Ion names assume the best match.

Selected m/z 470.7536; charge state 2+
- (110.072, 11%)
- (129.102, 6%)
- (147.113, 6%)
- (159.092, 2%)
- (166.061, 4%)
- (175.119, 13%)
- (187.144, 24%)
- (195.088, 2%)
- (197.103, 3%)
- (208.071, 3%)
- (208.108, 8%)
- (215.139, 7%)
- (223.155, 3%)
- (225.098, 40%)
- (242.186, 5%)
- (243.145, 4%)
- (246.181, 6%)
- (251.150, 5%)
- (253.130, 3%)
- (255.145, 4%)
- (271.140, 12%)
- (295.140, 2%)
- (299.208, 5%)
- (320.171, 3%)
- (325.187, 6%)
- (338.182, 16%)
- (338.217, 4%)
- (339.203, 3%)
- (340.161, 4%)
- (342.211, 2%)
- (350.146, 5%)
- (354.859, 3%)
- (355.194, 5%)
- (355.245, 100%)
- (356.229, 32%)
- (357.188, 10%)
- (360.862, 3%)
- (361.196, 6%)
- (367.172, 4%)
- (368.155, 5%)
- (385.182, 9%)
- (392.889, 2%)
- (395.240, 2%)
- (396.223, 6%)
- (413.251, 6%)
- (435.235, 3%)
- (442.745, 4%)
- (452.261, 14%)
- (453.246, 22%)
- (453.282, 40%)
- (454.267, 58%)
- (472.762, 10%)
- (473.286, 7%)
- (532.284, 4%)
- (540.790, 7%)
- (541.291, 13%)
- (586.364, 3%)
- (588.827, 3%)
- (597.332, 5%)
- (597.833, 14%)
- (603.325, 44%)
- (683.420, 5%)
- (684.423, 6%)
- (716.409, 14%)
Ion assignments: 110.072 imm(H); 175.119 y1; 197.103 a2; 225.098 b2; 255.145 y2-NH3; 320.171 b3-H2O; 338.182 b3; 435.235 b4; 603.325 y5; 716.409 y6
What it could be:
* SHLPYAPR, probable, 95%
Monoisotopic mass: 939.4926 Da | Mass error: -0.0 ppm | Share of listed intensity explained: 22% | Bonds covered: 4 of 7 | Source protein: Protein involved in high osmolarity signaling pathway (A0A0F7SF90) | Protein's organism: Phaffia rhodozyma

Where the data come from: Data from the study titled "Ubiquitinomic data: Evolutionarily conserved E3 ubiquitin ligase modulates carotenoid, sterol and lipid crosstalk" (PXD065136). Sample: Phaffia rhodozyma. Sample conditions: strain: CBS 6938; genotype: wild type; material: cells; time: 12 h culture; extract: K-ε-GG ubiquitin remnant peptide enrichment. Digestion enzyme: trypsin. The mass spectrometer used was Q Exactive HF-X, with HCD as the fragmentation method.